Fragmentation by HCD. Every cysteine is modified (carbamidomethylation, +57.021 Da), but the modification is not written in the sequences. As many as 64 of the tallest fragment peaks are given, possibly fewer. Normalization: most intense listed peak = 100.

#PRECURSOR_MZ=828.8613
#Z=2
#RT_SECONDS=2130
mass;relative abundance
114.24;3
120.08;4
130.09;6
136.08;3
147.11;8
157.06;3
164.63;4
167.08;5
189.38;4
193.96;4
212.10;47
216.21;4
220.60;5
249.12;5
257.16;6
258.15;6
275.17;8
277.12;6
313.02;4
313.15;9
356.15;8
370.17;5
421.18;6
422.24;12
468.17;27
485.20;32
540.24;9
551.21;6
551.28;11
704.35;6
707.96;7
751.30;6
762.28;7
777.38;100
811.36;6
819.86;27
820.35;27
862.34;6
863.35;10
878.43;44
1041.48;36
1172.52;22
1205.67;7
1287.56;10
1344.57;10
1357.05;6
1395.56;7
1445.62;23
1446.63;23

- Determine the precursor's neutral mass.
  Multiplying (m/z − 1.00728) by 2 gives a neutral mass of 1655.708 Da.

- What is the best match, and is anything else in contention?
  PNTGDMYTPEEFQK (near certain, 99%)

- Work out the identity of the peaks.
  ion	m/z
Imm-F	120.08
y1-NH3	130.09
Imm-Y	136.08
y1	147.11
b2	212.10
int(EF-CO)	249.12
y2-H2O	257.16
y2-NH3	258.15
y2	275.17
int(EF)	277.12
b3	313.15
int(PEE)	356.15
b4	370.17
y3	422.24
b5-NH3	468.17
b5	485.20
y4	551.28
b7-NH3	762.28
y6	777.38
p-H2O++	819.86
p-NH3++	820.35
b8-H2O	862.34
y7	878.43
y8	1041.48
y9	1172.52
y10	1287.56
y11	1344.57
y12	1445.62
y12 13C	1446.63

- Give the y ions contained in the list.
  y1, y2, y3, y4, y6, y7, y8, y9, y10, y11 and y12.

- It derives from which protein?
  Deubiquitinase OTUD6B (OTUD6B, Q8N6M0), residues 201 to 214.

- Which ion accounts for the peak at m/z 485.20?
  The peak at m/z 485.20 comes from b5, that is, the first 5 residues (PNTGD), charge 1+.